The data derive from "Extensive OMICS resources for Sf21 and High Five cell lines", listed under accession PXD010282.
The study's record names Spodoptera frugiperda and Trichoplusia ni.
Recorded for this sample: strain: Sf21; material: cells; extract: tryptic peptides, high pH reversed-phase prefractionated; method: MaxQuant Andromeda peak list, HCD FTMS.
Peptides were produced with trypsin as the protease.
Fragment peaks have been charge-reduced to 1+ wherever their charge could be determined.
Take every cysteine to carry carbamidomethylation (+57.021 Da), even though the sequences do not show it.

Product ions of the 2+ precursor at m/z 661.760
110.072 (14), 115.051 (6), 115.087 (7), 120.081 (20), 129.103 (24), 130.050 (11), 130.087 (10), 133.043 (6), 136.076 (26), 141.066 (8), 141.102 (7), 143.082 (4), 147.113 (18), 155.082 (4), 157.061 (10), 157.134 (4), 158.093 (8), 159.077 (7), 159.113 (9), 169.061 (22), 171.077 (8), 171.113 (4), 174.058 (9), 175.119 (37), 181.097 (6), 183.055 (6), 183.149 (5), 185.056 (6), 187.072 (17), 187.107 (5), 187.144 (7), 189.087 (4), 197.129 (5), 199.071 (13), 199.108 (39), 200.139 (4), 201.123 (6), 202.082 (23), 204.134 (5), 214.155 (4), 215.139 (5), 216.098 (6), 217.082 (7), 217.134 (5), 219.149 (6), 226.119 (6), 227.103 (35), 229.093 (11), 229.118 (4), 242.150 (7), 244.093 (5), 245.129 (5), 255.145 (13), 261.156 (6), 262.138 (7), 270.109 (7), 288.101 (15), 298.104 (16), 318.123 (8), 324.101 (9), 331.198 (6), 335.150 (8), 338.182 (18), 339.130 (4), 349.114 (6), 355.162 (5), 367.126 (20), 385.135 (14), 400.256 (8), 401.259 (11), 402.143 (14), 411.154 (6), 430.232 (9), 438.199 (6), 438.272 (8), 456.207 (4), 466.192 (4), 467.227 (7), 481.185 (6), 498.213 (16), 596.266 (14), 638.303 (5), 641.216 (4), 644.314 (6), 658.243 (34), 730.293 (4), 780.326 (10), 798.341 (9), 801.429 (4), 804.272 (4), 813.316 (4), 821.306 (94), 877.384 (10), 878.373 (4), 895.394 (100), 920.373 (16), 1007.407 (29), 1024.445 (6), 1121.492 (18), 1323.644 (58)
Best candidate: EGESVYCYCR (prob. 99%)
Elemental formula: C54H79N15O20S2 | Calculated monoisotopic mass: 1321.5067 Da | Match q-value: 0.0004 | Residues the ladder does not order: E1-G2
Fragment annotation: 821.306 y(5)+; 175.119 y(1)+; 658.243 y(4)+; 1007.407 y(7)+; 136.076 imm Y; 169.061 b(2)-H2O+; 187.072 b(2)+; 920.373 y(6)+; 298.104 b(3)-H2O+; 498.213 y(3)+; 385.135 b(4)-H2O+; 158.093 y(1)-NH3+; 318.123 y(2)-NH3+; 335.150 y(2)+; 159.077 a(2)+; 481.185 y(3)-NH3+; 411.154 y(5)++; 133.043 imm C(cam); 641.216 y(4)-NH3+